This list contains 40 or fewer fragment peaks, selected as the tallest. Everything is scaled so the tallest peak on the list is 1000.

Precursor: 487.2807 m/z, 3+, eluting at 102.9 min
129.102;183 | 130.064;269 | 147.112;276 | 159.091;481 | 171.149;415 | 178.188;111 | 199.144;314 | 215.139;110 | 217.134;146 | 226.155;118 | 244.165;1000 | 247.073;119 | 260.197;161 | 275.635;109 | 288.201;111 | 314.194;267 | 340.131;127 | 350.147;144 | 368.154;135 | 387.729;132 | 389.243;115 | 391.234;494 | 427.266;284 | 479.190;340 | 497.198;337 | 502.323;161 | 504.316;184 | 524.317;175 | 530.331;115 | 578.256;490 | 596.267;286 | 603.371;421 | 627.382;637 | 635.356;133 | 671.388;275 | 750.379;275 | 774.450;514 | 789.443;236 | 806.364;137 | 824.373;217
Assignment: KLNAPFWTIELK
Match confidence: almost certain
Molecular formula: C71H110N16O17 | Share of listed intensity explained: 26% | Bond coverage: 8 of 11 | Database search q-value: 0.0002 | Protein: Multiple epidermal growth factor-like domains protein 9 (MEGF9, Q9H1U4) | Residues: 545-556 | Precursor neutral mass: 1458.820 Da
Identified fragments: 147.112 -> y1, 260.197 -> y2, 389.243 -> y3, 502.323 -> y4, 603.371 -> y5, 789.443 -> y6, 427.266 -> b4, 524.317 -> b5, 671.388 -> b6, 129.102 -> y1-H2O, 159.091 -> immonium W

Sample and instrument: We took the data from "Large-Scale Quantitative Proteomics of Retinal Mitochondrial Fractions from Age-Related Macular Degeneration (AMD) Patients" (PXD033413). Derived from Homo sapiens. Sample details: material: retinal pigment epithelium, organelle-enriched fraction; clinical group: no AMD (Minnesota Grading System stage 1). Digestion: trypsin. What were the spectra measured on? Orbitrap Fusion Lumos.